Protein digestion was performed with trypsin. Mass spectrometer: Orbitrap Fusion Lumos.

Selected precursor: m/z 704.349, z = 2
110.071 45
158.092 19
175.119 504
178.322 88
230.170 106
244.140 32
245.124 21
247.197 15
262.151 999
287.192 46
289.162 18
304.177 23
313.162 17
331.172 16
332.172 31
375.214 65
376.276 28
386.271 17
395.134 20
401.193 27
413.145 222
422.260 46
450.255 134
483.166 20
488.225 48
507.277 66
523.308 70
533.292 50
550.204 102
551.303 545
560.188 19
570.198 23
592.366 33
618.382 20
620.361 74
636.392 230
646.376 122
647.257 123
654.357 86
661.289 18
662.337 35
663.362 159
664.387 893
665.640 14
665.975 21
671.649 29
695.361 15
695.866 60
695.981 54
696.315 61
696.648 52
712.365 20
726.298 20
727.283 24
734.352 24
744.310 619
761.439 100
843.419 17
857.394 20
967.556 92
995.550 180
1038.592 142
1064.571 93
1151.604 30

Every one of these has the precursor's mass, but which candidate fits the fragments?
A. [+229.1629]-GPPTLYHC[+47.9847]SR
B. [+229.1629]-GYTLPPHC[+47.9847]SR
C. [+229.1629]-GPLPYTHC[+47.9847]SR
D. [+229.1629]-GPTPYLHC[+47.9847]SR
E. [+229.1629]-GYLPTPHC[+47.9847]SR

(B)

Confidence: fairly confident
Peak assignments: 262.151 y2, 664.387 b4, 744.310 y6, 551.303 b3, 175.119 y1, 636.392 a4, 413.145 y3, 995.550 b7, 450.255 b2, 647.257 y5, 646.376 b4-H2O, 230.170 intact tag, 550.204 y4, 761.439 b5, 967.556 a7, 523.308 a3, 533.292 b3-H2O, 287.192 b1, 422.260 a2, 110.071 imm. H, 244.140 y2-H2O, 332.172 PPH internal, 727.283 y6-NH3, 570.198 PPHC[+47.9847]S internal, 245.124 y2-NH3, 395.134 y3-H2O, 726.298 y6-H2O, 857.394 y7, 483.166 PPHC[+47.9847] internal, 158.092 y1-NH3